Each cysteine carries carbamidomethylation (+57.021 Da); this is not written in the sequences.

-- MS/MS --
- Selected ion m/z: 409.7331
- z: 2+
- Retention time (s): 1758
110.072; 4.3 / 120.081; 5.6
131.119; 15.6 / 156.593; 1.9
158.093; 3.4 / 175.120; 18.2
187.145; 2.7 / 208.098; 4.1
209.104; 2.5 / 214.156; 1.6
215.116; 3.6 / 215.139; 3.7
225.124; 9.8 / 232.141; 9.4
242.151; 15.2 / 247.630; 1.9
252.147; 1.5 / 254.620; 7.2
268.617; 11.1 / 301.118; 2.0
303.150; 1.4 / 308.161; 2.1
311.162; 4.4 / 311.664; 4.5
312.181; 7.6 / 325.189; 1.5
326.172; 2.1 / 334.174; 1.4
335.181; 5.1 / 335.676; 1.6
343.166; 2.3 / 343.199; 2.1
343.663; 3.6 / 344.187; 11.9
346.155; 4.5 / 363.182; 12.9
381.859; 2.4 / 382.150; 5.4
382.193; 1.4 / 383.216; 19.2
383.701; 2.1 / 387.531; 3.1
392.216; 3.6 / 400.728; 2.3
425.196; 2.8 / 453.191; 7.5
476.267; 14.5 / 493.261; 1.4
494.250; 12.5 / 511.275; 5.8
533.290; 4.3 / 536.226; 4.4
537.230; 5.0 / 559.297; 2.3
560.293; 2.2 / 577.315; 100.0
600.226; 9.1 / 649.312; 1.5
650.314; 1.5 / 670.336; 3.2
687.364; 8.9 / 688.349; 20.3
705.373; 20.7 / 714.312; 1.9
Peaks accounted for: 158.093 is y1-NH3+, 175.120 is y1+, 187.145 is internal TL-CO, 214.156 is a2+, 215.116 is y2-NH3+, 215.139 is internal TL, 225.124 is b2-NH3+, 232.141 is y2+, 242.151 is b2+, 325.189 is b3-H2O+, 326.172 is b3-NH3+, 343.199 is b3+, 344.187 is y6-H2O++, 346.155 is y3-NH3+, 363.182 is y3+, 400.728 is prec-H2O++, 476.267 is y4+, 560.293 is y5-NH3+, 577.315 is y5+, 687.364 is y6-H2O+, 688.349 is y6-NH3+, 705.373 is y6+
Sequence: IQTLMGR (high)
Formula: C34H63N11O10S | Residues the ladder does not order: none

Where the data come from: Species of origin: Homo sapiens. The spectra were recorded with HCD fragmentation.